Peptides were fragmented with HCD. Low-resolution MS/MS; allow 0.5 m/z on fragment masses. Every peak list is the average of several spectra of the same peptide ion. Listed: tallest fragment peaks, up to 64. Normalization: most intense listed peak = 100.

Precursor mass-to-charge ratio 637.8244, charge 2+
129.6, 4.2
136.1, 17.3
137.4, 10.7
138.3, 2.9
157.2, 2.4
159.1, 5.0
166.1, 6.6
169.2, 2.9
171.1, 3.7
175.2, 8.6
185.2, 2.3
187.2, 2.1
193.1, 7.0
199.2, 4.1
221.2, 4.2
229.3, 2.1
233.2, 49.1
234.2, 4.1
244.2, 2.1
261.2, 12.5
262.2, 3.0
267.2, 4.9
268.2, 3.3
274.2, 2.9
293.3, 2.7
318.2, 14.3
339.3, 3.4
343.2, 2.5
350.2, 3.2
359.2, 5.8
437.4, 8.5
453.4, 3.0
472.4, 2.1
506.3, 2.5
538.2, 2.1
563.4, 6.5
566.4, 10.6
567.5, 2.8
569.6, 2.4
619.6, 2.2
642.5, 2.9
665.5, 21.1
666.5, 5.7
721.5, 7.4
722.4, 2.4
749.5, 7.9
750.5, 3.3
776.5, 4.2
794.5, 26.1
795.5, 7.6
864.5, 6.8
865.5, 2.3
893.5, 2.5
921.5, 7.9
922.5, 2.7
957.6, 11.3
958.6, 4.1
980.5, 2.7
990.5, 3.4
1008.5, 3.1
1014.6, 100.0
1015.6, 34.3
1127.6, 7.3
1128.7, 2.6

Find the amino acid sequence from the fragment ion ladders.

The precursor sits at m/z 637.8244 with charge 2+, so the neutral mass is 1273.634 Da.

y fragments, read from the C-terminus, starting with one water and one proton (19.018):
y1 175.2: +156.2 = R
y2 274.2: +99.0 = V
y3 437.4: +163.2 = Y
y4 566.4: +129.0 = E
y5 665.5: +99.1 = V
y6 794.5: +129.0 = E
y7 957.6: +163.1 = Y
y8 1014.6: +57.0 = G
y9 1127.6: +113.0 = L/I
Last y -> MH+ (whole peptide): 147.0 = F

Stepping through the b ions from the N-terminus, beginning from a proton (1.007):
b2 261.2: +260.2 = a gap that may be E + M, or F + L/I, or L/I + M(+15.99), or P + Y (this step gives no order)
b3 318.2: +57.0 = G

Answer: the peptide is FLGYEVEYVR, with calculated mass 1273.634 Da. The ladders do not distinguish L from I.

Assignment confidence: 0.99
Fragment annotation: [(136.1, "imm. Y"), (157.2, "y1-H2O+"), (175.2, "y1+"), (233.2, "a2+"), (261.2, "b2+"), (274.2, "y2+"), (318.2, "b3+"), (437.4, "y3+"), (453.4, "a4+"), (566.4, "y4+"), (567.5, "y4+ M+1"), (665.5, "y5+"), (666.5, "y5+ M+1"), (776.5, "y6-H2O+"), (794.5, "y6+"), (795.5, "y6+ M+1"), (957.6, "y7+"), (958.6, "y7+ M+1"), (1014.6, "y8+"), (1015.6, "y8+ M+1"), (1127.6, "y9+"), (1128.7, "y9+ M+1")]